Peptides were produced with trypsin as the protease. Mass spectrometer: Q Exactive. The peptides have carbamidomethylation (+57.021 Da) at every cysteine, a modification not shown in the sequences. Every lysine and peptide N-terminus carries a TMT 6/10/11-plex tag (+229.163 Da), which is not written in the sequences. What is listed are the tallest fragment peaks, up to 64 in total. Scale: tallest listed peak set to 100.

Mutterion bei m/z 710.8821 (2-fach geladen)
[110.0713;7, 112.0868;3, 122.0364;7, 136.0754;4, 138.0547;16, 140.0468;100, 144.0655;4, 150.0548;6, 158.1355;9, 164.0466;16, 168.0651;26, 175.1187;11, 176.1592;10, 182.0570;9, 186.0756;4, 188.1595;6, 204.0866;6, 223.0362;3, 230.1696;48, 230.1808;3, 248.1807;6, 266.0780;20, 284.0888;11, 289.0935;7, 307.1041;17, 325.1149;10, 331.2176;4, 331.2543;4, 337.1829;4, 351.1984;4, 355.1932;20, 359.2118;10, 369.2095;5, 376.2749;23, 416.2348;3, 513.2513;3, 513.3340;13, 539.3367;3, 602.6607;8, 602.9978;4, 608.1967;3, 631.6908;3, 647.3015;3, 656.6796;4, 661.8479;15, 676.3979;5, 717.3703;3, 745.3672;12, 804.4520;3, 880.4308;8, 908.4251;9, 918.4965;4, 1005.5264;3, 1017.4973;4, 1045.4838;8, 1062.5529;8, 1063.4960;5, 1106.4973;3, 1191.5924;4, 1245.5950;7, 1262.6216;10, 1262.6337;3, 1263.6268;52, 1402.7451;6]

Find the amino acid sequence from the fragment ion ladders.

Precursor neutral mass is 1419.750 Da (m/z 710.8821, charge state 2+).

y series, read from the C-terminus, beginning at water plus a proton (19.018):
y1 376.2749: +357.2571 = K(+229.16)
y2 513.3340: +137.0591 = H
y3 676.3979: +163.0639 = Y
y4 804.4520: +128.0541 = Q
y 918.4965: +114.0445 = possibly N, or G + G
y 1005.5264: +87.0299 = S
y 1062.5529: +57.0265 = G
From the final y ion to the whole peptide (MH+): 358.20 = E with the terminal +229.16

The b series is read from the N-terminus and starts from a proton (1.007):
b1 359.2118: +358.2045 = E with the terminal +229.16
b2 416.2348: +57.0230 = G
b 745.3672: +329.1324 = an unread stretch
b 908.4251: +163.0579 = Y
b 1045.4838: +137.0587 = H
Gap from the last b ion to MH+ - H2O: 357.26 = K(+229.16)

Together the steps give EGS(114.0445 Da)QYHK, with each open stretch written as its mass.

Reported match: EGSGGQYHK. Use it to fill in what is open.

GG weighs 114.043, for the gap of 114.0445.
Whole peptide: calculated 1419.751 Da, measured 1419.750.

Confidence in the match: firm
Peak assignments:
- 230.1696: whole tag
- 376.2749: y1
- 513.3340: y2
- 745.3672: b6
- 359.2118: b1
- 908.4251: b7
- 880.4308: a7
- 1045.4838: b8
- 1062.5529: y8
- 110.0713: immonium H
- 676.3979: y3
- 918.4965: y6
- 331.2176: a1
- 136.0754: immonium Y
- 1017.4973: a8
- 717.3703: a6
- 416.2348: b2
- 1005.5264: y7
- 804.4520: y4